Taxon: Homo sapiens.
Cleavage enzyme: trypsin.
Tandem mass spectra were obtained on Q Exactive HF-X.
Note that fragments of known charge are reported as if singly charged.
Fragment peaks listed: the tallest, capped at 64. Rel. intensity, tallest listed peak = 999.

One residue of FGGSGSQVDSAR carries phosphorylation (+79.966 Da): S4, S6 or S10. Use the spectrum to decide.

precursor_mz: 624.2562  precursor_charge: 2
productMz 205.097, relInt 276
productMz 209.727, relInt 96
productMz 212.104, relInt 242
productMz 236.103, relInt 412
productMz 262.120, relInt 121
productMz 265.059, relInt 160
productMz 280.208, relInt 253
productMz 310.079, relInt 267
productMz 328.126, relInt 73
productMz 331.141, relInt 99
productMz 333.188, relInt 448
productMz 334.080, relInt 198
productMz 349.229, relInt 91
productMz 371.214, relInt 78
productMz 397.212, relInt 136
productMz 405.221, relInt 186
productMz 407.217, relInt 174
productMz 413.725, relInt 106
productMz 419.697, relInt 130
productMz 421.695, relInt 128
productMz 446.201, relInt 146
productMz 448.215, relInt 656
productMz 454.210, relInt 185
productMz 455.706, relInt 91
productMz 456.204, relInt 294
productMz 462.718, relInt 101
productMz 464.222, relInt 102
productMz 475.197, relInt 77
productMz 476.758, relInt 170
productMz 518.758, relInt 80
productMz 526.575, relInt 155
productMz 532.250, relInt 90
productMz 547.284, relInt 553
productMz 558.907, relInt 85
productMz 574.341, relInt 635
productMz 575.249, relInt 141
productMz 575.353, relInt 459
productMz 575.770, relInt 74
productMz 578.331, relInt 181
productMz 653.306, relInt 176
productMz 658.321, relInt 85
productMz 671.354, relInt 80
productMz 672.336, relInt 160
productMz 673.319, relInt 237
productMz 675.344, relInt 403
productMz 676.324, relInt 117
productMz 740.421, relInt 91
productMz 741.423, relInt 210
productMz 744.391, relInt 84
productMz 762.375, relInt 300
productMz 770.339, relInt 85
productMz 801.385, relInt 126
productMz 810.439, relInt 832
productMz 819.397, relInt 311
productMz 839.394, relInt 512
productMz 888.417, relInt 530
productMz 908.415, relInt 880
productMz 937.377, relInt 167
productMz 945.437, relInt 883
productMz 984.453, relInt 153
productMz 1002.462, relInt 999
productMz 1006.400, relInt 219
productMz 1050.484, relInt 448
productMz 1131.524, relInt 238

Evidence: y7 at 762.375 and y8 at 819.397. Fits S4. Does not fit S6. S4 fits y3 at 333.188, y4 at 448.215 and y5 at 547.284; the alternative, S10, fails to. The modification is assigned to S4: FGGS[+79.9663]GSQVDSAR.

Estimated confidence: 0.98
Assignments: 205.10 b2, 262.12 b3, 331.14 b4-H3PO4, 333.19 y3, 448.22 y4, 475.20 b6-H3PO4, 547.28 y5, 658.32 y6-NH3, 675.34 y6, 762.38 y7, 801.39 y8-H2O, 819.40 y8, 888.42 y9-H3PO4, 945.44 y10-H3PO4, 1002.46 y11-H3PO4